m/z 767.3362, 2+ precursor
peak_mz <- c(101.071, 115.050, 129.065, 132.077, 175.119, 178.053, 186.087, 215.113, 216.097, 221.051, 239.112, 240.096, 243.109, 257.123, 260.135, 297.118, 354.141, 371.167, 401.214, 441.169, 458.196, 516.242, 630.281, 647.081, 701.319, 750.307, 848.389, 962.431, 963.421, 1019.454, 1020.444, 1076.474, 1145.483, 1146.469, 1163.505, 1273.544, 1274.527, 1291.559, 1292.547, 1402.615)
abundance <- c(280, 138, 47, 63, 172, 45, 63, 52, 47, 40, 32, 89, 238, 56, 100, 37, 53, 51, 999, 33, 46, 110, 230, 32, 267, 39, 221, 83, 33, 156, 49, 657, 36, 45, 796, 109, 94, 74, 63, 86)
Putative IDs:
* GGQQSGGNFANDPER (near certain, 99%)
Chemical formula: C61H92N22O25
Precursor error: -1.7 ppm
Share of listed intensity explained: 86%
Bonds covered: 12 of 14
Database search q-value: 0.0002
Fragment matches:
175.12,y1
401.21,y3
516.24,y4
630.28,y5
701.32,y6
848.39,y7
962.43,y8
1019.45,y9
1076.47,y10
1163.51,y11
1291.56,y12
115.05,b2
243.11,b3
371.17,b4
458.20,b5
1273.54,y12-H2O
1274.53,y12-NH3
354.14,b4-NH3
441.17,b5-NH3
215.11,a3
186.09,int GQ
216.10,int QS
257.12,int QQ
101.07,Q immonium

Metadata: For digestion, trypsin was used. Note that fragments of known charge are reported as if singly charged.